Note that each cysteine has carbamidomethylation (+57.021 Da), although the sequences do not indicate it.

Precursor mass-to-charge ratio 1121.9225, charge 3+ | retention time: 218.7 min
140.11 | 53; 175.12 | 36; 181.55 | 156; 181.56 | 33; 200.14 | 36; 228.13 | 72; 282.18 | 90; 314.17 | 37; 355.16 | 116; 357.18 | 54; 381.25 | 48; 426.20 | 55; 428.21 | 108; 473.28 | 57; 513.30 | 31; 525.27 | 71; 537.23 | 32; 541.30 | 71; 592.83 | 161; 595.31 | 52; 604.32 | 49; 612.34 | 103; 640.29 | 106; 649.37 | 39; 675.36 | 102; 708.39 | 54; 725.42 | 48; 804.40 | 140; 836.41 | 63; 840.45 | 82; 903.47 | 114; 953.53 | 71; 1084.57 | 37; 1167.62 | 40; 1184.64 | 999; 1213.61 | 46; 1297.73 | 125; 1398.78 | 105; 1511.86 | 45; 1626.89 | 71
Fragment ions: [(175.12, "y1"), (473.28, "y3"), (604.32, "y4"), (675.36, "y5"), (804.40, "y6"), (903.47, "y7"), (1184.64, "y9"), (592.83, "y9 2+"), (1297.73, "y10"), (649.37, "y10 2+"), (1398.78, "y11"), (1511.86, "y12"), (1626.89, "y13"), (228.13, "b2"), (357.18, "b3"), (428.21, "b4"), (541.30, "b5"), (612.34, "b6"), (725.42, "b7"), (840.45, "b8"), (953.53, "b9"), (1084.57, "b10"), (1213.61, "b11"), (1167.62, "y9-NH3"), (595.31, "b6-NH3"), (708.39, "b7-NH3"), (200.14, "a2"), (513.30, "a5"), (282.18, "int(PK(prop))"), (314.17, "int(LEA)"), (355.16, "int(PEQ)"), (381.25, "int(PK(prop)V)"), (426.20, "int(PEQA)"), (525.27, "int(PEQAV)"), (640.29, "int(PEQAVD)")]
Best hit: NLEALALDLMEPEQAVDLTLPK(prop)VEAMNK(prop)R - 0.90
Modifications: propionylation on K22 and propionylation on K28; Precursor mass error: -0.3 ppm; Intensity explained: 91%; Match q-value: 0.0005; From protein: X-ray repair cross-complementing protein 6 (XRCC6, P12956); Location: 489-517; Protein's organism: Homo sapiens; Order not shown by the fragments: N1-L2, P12-V16, P21-K22, N27-K28

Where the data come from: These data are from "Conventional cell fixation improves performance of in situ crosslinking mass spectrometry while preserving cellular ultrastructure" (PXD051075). The study's record names Escherichia coli and Homo sapiens. Digestion: trypsin. Fragmentation: HCD; instrument: Orbitrap Eclipse.